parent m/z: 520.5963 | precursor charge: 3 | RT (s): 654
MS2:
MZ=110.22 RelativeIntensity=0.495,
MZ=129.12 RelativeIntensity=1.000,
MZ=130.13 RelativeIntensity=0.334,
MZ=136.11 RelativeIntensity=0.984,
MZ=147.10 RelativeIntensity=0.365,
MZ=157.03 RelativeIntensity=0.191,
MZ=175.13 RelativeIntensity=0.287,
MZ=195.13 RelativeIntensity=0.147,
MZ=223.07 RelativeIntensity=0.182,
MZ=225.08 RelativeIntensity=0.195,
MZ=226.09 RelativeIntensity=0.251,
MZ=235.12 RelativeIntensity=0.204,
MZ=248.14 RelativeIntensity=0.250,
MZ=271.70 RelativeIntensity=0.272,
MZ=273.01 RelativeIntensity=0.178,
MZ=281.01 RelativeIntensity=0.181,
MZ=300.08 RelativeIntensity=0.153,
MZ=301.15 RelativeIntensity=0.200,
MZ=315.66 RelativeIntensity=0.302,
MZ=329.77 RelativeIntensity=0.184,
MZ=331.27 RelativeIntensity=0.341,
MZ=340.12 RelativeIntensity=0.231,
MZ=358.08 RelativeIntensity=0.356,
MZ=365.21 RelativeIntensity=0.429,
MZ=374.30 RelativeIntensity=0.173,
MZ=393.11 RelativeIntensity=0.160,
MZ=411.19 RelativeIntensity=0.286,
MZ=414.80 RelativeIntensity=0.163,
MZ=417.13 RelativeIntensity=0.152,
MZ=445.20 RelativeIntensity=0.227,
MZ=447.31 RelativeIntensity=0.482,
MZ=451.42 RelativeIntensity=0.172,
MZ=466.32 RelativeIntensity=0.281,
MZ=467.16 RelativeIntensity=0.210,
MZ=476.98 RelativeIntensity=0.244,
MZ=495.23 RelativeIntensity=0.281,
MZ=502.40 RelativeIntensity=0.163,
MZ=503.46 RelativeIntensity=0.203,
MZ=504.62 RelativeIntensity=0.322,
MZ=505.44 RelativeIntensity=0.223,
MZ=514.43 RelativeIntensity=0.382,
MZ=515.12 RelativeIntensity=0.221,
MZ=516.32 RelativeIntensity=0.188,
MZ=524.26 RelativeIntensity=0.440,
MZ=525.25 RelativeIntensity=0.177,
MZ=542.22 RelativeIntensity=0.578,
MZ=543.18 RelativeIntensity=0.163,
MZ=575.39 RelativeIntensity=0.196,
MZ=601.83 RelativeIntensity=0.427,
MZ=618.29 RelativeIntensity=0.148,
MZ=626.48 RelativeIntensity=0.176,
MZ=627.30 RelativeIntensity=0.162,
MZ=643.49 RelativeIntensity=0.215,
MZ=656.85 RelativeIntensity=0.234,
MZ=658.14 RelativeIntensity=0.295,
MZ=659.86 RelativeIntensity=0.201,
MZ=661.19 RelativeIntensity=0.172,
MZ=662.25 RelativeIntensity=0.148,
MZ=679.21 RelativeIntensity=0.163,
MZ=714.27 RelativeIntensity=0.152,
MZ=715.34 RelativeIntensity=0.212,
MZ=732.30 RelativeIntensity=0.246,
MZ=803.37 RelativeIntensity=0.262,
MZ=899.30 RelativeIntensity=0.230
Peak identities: 110.22 -> immonium H, 129.12 -> y1-H2O, 136.11 -> immonium Y, 147.10 -> y1, 248.14 -> y2, 329.77 -> b5 2+, 331.27 -> y5 2+, 340.12 -> b3-H2O, 358.08 -> b3, 411.19 -> y3, 414.80 -> b7 2+, 447.31 -> y11 3+, 495.23 -> b4, 524.26 -> y4, 525.25 -> y4 iso1, 575.39 -> b10 2+, 601.83 -> y10 2+, 656.85 -> b11 2+, 658.14 -> b5, 715.34 -> y6-NH3, 732.30 -> y6, 803.37 -> y7, 899.30 -> b8
Top hit: YGHHYVAAHIYTK, very high
Theoretical neutral mass: 1558.7681 Da
Error: -0.7 ppm
Taxon: Drosophila melanogaster

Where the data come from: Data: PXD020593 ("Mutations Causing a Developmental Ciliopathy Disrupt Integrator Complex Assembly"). The study's record names Drosophila melanogaster and Homo sapiens. Experimental condition: strain: S2. Digestion: trypsin. Note that the instrument was Orbitrap Fusion. Fragments were measured at unit resolution, so match them within 0.5 m/z.